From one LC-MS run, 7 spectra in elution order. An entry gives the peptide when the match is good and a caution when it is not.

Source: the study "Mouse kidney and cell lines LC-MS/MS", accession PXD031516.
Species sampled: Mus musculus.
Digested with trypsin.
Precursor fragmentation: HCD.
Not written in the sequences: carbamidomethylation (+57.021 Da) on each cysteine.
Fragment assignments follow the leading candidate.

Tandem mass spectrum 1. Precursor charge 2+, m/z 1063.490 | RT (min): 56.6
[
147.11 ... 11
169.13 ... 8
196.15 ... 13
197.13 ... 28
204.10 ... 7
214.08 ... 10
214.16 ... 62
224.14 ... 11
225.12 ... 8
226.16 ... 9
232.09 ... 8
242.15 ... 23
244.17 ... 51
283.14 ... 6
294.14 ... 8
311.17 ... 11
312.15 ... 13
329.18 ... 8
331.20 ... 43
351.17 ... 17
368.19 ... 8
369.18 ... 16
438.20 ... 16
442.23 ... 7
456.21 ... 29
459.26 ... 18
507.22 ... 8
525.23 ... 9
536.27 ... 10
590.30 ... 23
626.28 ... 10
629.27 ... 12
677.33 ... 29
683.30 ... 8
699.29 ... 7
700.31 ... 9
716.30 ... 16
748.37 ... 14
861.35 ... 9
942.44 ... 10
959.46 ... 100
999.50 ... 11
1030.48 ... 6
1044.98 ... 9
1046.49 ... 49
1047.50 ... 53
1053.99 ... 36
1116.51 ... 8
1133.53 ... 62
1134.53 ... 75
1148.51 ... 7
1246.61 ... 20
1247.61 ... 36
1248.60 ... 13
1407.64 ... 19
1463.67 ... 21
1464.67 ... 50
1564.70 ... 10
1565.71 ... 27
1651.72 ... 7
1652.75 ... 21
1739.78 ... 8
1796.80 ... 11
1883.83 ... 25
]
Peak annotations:
147.11  y1
214.08  internal SGS-H2O
214.16  a2
224.14  b2-H2O
225.12  b2-NH3
226.16  y2-H2O
232.09  internal SGS
242.15  b2
244.17  y2
283.14  internal PNA
311.17  b3-H2O
312.15  b3-NH3
329.18  b3
331.20  y3
368.19  b4-H2O
369.18  b4-NH3
442.23  y4-NH3
456.21  b5-NH3
459.26  y4
590.30  y5
629.27  internal PNASMQ
677.33  y6
748.37  y7
861.35  b9-NH3
942.44  y9-NH3
959.46  y9
1046.49  y10
1047.50  y10 M+1
1116.51  y11-NH3
1133.53  y11
1134.53  y11 M+1
1246.61  y12
1247.61  y12 M+1
1463.67  y14
1464.67  y14 M+1
1564.70  y15
1565.71  y15 M+1
Peptide call: QISGSSTGCLSSPNASMQSPK picked at isotope +2
Reliability: 99%
Share of listed intensity explained: 73%; Source protein: Influenza virus NS1A-binding protein homolog (Ivns1abp, Q920Q8); Species: Mus musculus; Neutral mass: 2124.965 Da (M+2 peak)

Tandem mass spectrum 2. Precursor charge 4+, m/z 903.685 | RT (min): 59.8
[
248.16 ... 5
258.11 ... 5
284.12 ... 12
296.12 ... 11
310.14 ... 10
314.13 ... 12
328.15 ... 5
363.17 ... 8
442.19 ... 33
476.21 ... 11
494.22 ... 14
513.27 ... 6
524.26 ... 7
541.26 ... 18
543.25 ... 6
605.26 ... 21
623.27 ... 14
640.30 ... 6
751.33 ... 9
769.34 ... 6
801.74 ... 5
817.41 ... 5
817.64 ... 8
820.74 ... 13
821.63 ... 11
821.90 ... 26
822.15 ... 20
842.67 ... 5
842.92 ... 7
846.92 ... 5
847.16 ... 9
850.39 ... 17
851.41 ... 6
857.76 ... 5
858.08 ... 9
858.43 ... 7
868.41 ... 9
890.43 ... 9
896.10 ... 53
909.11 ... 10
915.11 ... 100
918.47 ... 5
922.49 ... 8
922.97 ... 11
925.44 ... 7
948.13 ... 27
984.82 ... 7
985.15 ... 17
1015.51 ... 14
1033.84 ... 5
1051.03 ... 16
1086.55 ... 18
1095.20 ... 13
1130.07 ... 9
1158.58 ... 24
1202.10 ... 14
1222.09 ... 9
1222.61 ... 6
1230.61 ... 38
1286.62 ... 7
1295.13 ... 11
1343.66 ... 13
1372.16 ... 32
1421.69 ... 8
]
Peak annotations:
248.16  y2
258.11  internal EQ
284.12  internal GPE
296.12  internal PSE-H2O
310.14  b3-H2O
314.13  internal PSE
328.15  b3
442.19  internal PSEQ
494.22  b5-H2O
524.26  y8(2+)
541.26  internal PSEQV
623.27  b6-H2O
640.30  internal PTPSEQ
751.33  b7-H2O
769.34  b7
801.74  y22(3+)
820.74  y23(3+)
850.39  b8-H2O
868.41  b8
896.10  y25(3+)
915.11  y26(3+)
918.47  y7
922.49  y15(2+)
925.44  b9
948.13  y27(3+)
1015.51  y17(2+)
1033.84  y29(3+)
1051.03  y18(2+)
1086.55  y19(2+)
1095.20  y31(3+)
1130.07  y20(2+)
1158.58  y21(2+)
1202.10  y22(2+)
1222.09  y23-NH3(2+)
1230.61  y23(2+)
1286.62  y24-NH3(2+)
1295.13  y24(2+)
1343.66  y25(2+)
1372.16  y26(2+)
1421.69  y27(2+)
Peptide call: EPTPSEQVGPEGSGSAAGESRPILTEEERQEQTK picked at isotope +1
Reliability: 99%
Share of listed intensity explained: 73%; Source protein: UBX domain-containing protein 1 (Ubxn1, Q922Y1); Species: Mus musculus; Neutral mass: 3610.711 Da (M+1 peak)

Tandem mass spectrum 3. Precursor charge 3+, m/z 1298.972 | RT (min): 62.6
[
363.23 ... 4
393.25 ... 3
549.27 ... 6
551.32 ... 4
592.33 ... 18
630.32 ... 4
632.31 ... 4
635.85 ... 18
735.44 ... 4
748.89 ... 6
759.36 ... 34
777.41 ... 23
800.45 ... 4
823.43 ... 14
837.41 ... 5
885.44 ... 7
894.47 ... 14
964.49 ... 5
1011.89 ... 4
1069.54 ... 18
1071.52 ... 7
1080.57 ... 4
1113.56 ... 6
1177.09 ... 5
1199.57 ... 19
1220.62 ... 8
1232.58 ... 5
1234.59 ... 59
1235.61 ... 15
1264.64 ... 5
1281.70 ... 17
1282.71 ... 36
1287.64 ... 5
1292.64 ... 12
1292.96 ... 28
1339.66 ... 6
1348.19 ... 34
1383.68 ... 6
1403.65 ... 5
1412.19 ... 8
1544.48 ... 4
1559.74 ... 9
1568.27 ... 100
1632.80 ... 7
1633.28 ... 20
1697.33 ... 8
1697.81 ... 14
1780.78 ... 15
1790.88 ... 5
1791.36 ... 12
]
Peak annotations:
592.33  y12(2+)
630.32  b6
635.85  y13(2+)
748.89  y15(2+)
759.36  b7
777.41  y16(2+)
885.44  y18(2+)
964.49  y20(2+)
1069.54  y22(2+)
1071.52  b10
1177.09  y25(2+)
1199.57  b11
1220.62  y26(2+)
1292.64  precursor-H2O(3+)
1292.96  precursor-NH3(3+)
1339.66  y29-NH3(2+)
1348.19  y29(2+)
1412.19  y30(2+)
1559.74  y33-NH3(2+)
1568.27  y33(2+)
1632.80  y34(2+)
1790.88  y37(2+)
Peptide call: KANSTQEPSQQPASSGASPLSASEGPESPGSSRPSVAGLR picked at isotope +1
Reliability: 90%
Share of listed intensity explained: 56%; Source protein: PDZ and LIM domain protein 5 (Pdlim5, Q8CI51); Species: Mus musculus; Neutral mass: 3893.894 Da (M+1 peak)

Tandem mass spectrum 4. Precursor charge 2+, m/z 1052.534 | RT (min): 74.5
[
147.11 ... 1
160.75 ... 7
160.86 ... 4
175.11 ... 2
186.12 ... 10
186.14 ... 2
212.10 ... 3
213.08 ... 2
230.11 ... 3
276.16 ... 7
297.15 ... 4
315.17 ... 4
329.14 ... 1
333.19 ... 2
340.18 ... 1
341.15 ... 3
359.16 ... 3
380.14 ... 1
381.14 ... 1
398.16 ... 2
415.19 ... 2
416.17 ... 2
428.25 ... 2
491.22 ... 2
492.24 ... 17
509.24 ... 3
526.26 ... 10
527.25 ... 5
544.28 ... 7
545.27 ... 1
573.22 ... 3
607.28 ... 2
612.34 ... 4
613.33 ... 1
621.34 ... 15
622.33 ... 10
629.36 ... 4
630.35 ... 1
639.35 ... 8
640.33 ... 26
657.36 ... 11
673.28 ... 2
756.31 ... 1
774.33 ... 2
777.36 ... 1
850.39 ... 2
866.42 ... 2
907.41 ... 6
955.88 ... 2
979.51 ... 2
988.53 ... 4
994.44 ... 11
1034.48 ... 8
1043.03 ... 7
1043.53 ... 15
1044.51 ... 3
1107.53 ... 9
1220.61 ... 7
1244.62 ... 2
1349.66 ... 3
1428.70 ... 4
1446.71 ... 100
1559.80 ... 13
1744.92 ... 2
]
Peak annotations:
315.17  internal EGK
341.15  b3-H2O
359.16  b3
398.16  b4-H2O
428.25  internal EGKI
492.24  y4
526.26  b5-H2O
527.25  b5-NH3
544.28  b5
545.27  y11-H2O(2+)
607.28  y5
629.36  a6
639.35  b6-H2O
640.33  b6-NH3
657.36  b6
850.39  y8
866.42  b8-NH3
907.41  y9
979.51  b9-NH3
994.44  y10
1043.03  precursor-H2O(2+)
1043.53  precursor-NH3(2+)
1107.53  y11
1220.61  y12
1349.66  y13
1428.70  y14-H2O
1446.71  y14
1559.80  y15
1744.92  y17
Peptide call: QTEGKIPELLSGGSVDSETR picked at isotope +1
Reliability: 99%
Share of listed intensity explained: 71%; Source protein: Leukocyte elastase inhibitor (Serpinb9, O08797); Species: Mus musculus; Neutral mass: 2103.053 Da (M+1 peak)

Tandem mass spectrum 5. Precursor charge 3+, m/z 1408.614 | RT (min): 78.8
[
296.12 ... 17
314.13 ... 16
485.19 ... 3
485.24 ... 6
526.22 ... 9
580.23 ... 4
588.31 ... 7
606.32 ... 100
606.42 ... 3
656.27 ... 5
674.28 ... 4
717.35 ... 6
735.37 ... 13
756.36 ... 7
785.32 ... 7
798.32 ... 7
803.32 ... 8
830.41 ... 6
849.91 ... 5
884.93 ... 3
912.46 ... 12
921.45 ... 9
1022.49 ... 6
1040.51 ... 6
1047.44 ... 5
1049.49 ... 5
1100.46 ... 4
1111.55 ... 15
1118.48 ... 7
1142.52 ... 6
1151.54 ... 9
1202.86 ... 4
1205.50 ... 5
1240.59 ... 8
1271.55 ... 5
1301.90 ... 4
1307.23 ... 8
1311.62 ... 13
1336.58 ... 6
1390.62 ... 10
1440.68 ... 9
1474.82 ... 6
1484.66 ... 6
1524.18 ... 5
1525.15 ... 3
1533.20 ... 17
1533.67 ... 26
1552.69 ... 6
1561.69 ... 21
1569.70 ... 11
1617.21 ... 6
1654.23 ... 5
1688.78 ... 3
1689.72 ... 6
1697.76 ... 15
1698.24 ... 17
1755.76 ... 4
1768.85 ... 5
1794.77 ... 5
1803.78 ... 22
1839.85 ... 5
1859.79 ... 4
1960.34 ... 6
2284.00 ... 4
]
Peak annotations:
296.12  internal PSE-H2O
314.13  internal PSE
485.24  y4
526.22  internal PSEPD
756.36  y6
884.93  y16(2+)
912.46  y8
1022.49  y9-H2O
1040.51  y9
1049.49  y19(2+)
1100.46  b11
1111.55  y10
1142.52  y21(2+)
1240.59  y11
1271.55  y23(2+)
1307.23  y37(3+)
1311.62  y12
1440.68  y13
1484.66  y27(2+)
1524.18  y28-H2O(2+)
1533.20  y28(2+)
1552.69  y14-NH3
1561.69  y29(2+)
1569.70  y14
1617.21  y30-NH3(2+)
1654.23  y31(2+)
1697.76  y32(2+)
1768.85  y16
1794.77  y34-H2O(2+)
1803.78  y34(2+)
1839.85  y17
1859.79  y35-NH3(2+)
1960.34  y37(2+)
2284.00  y21
Peptide call: NSTPSEPDSGQGPPAEEEEGEEEAAKEEAEAQGVRDHESL picked at isotope +2
Reliability: 98%
Share of listed intensity explained: 50%; Source protein: Hepatoma-derived growth factor (Hdgf, P51859); Species: Mus musculus; Neutral mass: 4222.820 Da (M+2 peak)

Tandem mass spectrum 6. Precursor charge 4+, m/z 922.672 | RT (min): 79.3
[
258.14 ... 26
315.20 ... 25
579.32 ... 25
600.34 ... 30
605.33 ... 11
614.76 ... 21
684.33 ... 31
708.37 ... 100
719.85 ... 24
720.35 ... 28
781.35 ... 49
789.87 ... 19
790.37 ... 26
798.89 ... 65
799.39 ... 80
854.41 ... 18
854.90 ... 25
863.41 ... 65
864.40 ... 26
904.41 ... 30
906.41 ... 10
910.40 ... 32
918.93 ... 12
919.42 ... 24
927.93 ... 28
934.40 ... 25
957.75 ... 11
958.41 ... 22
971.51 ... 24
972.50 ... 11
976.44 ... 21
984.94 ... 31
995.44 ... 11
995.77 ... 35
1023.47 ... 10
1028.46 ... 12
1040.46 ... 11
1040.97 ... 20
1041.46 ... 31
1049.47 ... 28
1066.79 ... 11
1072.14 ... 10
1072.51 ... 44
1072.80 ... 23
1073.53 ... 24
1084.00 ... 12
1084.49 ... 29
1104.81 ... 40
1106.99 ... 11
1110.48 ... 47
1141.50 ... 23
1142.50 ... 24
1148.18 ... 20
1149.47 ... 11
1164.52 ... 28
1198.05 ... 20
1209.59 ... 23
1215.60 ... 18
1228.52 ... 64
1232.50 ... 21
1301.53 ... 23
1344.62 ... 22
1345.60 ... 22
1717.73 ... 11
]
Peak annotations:
315.20  y3
600.34  y5
684.33  y12(2+)
719.85  y13(2+)
720.35  y13(2+) M+1
781.35  y21(3+)
789.87  y15-H2O(2+)
790.37  y15-NH3(2+)
798.89  y15(2+)
799.39  y15(2+) M+1
854.41  y16-H2O(2+)
854.90  y16-NH3(2+)
863.41  y16(2+)
918.93  y17-H2O(2+)
919.42  y17-NH3(2+)
927.93  y17(2+)
957.75  y25(3+)
976.44  y18-NH3(2+)
984.94  y18(2+)
995.44  y26(3+)
995.77  y26(3+) M+1
1028.46  y27(3+)
1040.46  y19-H2O(2+)
1040.97  y19-NH3(2+)
1041.46  y19-NH3(2+) M+1
1049.47  y19(2+)
1072.14  y28(3+)
1106.99  y20(2+)
1110.48  y29(3+)
1148.18  y30(3+)
1209.59  y10
1215.60  b11
1717.73  b15
Peptide call: GSVLDMVLREDEEDENEEGTASAHTQQDREPAK picked at isotope +2
Reliability: 99%
Share of listed intensity explained: 53%; Source protein: Fanconi anemia group I protein homolog (Fanci, Q8K368); Species: Mus musculus; Neutral mass: 3686.659 Da (M+2 peak)

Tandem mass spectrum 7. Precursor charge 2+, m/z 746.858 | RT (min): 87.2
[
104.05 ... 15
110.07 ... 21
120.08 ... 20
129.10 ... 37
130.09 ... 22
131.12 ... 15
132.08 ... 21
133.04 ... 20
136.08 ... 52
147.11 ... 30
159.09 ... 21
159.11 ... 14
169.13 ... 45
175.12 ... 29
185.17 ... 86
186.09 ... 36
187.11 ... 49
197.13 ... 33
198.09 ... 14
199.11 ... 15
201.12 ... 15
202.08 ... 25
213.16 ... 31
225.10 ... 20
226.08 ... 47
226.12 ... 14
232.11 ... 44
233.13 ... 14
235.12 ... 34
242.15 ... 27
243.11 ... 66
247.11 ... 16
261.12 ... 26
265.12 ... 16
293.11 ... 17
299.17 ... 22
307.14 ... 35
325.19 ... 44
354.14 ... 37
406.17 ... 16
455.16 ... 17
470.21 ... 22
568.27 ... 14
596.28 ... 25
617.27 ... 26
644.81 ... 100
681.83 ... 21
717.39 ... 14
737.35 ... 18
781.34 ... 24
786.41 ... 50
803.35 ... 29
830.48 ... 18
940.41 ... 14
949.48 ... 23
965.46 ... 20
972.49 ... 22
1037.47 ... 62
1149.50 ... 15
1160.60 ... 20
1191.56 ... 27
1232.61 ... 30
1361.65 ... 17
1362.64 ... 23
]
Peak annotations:
104.05  M immonium
175.12  y1
202.08  b3
717.39  y6
830.48  y7
1160.60  y10
Peptide call: SGGMSNELNN[+0.9840]IISR
Reliability: 40%
Runners-up: SGGMSNELN[+0.9840]NIISR 25%; GFPPEAINNFCAR 10%
Neutral mass: 1491.701 Da